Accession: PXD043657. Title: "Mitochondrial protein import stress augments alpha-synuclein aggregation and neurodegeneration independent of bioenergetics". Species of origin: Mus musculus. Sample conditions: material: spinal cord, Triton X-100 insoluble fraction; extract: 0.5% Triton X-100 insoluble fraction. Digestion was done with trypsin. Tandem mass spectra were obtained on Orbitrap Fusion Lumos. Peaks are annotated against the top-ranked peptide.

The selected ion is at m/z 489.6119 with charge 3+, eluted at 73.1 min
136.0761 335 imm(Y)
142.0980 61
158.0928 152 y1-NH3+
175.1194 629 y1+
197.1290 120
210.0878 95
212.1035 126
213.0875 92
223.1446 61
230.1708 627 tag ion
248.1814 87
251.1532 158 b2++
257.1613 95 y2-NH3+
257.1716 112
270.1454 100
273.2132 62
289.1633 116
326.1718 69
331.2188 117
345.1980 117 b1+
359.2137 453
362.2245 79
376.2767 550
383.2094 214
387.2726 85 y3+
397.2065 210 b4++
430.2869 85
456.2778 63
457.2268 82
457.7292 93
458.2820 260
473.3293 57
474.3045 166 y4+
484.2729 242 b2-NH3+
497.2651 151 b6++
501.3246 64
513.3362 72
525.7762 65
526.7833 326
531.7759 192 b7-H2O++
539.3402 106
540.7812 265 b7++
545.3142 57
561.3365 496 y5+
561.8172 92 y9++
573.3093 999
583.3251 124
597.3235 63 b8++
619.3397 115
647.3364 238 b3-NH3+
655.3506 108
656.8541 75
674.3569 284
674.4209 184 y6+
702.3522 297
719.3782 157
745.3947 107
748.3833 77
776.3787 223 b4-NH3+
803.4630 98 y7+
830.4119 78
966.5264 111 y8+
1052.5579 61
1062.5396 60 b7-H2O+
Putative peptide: (tmt)-DRYEISSLVR
Assignment confidence: confident, 99%
Modifications: a TMT 6/10/11-plex tag on the N-terminus; Formula: C61[13C]4H108N17[15N]O20; Calculated mass: 1465.8092 Da; Mass error: +3.2 ppm; Explained intensity: 44%; Bond coverage: 9 of 9; From protein: Aggrecan core protein (Acan, Q61282); Taxon: Mus musculus; Neutral mass: 1465.814 Da; Order not shown by the fragments: none